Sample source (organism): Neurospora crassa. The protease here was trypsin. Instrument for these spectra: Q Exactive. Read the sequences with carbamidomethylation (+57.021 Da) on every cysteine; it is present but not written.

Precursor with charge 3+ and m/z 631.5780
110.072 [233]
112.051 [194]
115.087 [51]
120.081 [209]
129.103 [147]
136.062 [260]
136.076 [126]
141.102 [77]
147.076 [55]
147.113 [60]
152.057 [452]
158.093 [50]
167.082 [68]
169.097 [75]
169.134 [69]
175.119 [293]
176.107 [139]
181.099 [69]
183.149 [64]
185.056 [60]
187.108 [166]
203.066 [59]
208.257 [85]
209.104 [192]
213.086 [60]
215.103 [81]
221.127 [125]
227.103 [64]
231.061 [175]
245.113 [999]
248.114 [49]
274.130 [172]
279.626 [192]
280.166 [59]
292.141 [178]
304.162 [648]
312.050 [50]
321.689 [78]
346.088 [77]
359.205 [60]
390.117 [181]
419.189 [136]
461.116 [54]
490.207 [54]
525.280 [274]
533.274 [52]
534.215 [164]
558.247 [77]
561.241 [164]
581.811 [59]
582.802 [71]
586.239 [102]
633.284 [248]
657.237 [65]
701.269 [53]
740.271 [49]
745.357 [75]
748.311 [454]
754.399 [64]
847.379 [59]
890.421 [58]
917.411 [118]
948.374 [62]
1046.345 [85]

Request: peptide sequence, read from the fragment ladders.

The 3+ precursor at m/z 631.5780 corresponds to a neutral mass of 1891.712 Da.

The y-ion series, read from the C-terminus, with a start of 19.018 (water plus a proton):
y1 175.119: +156.101 = R
y2 304.162: +129.043 = E
y3 419.189: +115.027 = D
y4 534.215: +115.026 = D
y5 633.284: +99.069 = V
y6 748.311: +115.027 = D
y7 847.379: +99.068 = V
From the last y ion to the whole peptide (MH+): 1045.34 = a gap, left open

b series read N-terminus first; origin at a proton (1.007):
b2 209.104: +208.097 = possibly A + H
b3 390.117: +181.013 = T(+79.97)
b5 586.239: +196.122 = possibly P + V
b6 701.269: +115.030 = D
b(n) 1046.345: +345.076 = a gap, left open

From these steps alone: {208.097}T(+79.97){196.122}D{345.076}VDVDDER.

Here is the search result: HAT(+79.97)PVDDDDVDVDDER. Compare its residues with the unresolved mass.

208.097: HA, 208.096 by calculation
196.122: PV, 196.121 by calculation
345.076: DDD, 345.081 by calculation
Peptide mass: 1891.711 Da (calculated).

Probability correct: 99%
Peaks accounted for:
imm H	110.072
y1-NH3	158.093
y1	175.119
b2	209.104
b3-H3PO4	292.141
y2	304.162
internal-DDD	346.088
b3	390.117
y3	419.189
internal-DDDD	461.116
y4	534.215
a5	558.247
b5	586.239
y5	633.284
internal-PVDDDD	657.237
b6	701.269
y6	748.311
y7	847.379
b9-H3PO4	948.374
b9	1046.345